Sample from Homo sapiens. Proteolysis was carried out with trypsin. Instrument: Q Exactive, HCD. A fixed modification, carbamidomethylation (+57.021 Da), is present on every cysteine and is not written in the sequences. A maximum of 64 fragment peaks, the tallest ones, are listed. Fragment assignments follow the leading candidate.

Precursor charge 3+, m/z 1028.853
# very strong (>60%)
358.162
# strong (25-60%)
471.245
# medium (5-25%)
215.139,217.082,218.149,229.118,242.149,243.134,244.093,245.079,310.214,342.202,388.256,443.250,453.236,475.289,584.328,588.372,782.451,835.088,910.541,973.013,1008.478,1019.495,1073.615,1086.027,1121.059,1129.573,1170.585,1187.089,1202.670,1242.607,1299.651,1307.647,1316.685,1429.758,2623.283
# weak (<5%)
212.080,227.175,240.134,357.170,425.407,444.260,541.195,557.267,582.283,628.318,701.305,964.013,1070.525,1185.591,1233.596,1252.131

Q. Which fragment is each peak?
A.
a2	215.14
int. ED-CO	217.08
y2	218.15
int. LL	227.18
int. DL	229.12
int. LQ	242.15
b2	243.13
int. QD	244.09
int. ED	245.08
int. DLL	342.20
b3	358.16
y4	388.26
a4	443.25
b4-H2O	453.24
b4	471.25
y5	475.29
b5	584.33
y6	588.37
y8	782.45
y9	910.54
y17-NH3^2+	964.01
y10	1073.62
y20-NH3^2+	1121.06
y20^2+	1129.57
y21^2+	1187.09
y22-NH3^2+	1242.61
y23^2+	1307.65
y12	1316.69

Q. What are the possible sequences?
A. LEDLLQDAQDEKEQLNEYKGHLSGLAK
ID confidence: firm

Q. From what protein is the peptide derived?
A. Plectin (PLEC, Q15149), residues 897 to 923.

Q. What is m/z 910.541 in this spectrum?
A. The identity of the m/z 910.541 peak is y9: the last 9 residues (KGHLSGLAK), charge 1+.

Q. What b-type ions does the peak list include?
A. b2, b3, b4 and b5.